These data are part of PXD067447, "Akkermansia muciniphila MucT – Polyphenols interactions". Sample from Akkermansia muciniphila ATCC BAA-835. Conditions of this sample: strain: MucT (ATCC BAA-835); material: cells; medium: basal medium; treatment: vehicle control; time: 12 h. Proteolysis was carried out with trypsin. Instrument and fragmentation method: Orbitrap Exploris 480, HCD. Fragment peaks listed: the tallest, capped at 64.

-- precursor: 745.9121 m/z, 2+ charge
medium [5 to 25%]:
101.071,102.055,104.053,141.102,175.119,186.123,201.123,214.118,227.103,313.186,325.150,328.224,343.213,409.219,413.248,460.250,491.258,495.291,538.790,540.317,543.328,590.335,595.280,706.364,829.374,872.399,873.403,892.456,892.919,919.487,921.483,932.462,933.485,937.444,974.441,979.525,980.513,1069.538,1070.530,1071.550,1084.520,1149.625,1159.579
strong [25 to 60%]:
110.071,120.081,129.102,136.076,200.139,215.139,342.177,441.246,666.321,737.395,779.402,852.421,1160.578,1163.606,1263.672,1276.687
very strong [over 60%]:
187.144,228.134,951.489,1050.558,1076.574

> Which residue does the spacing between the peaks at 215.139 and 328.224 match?
The observed gap, 113.085, agrees with the residue mass of leucine or isoleucine (L/I), 113.084.

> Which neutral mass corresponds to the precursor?
It comes to 1489.810 Da, via (m/z − 1.00728) × 2.

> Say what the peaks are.
imm. F: 120.081
y1: 175.119
a2: 187.144
b2: 215.139
b3: 328.224
y3: 409.219
y10++: 538.790
y5: 595.280
y6: 666.321
parent-NH3++: 737.395
y7: 779.402
y9: 979.525
y10: 1076.574
y11: 1163.606
y12: 1276.687

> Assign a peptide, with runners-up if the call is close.
TIISPSLLAADFSR
ID confidence: confident, 99%
Runners-up: none close
Apparently also in the isolation window: NLNVVVDFVSASAR (2+), giving b2 228.134, b3 342.177, b4 441.246, y5 491.258, b5 540.317, y8 852.421, y9 951.489, y10 1050.558, y11 1149.625, y12 1263.672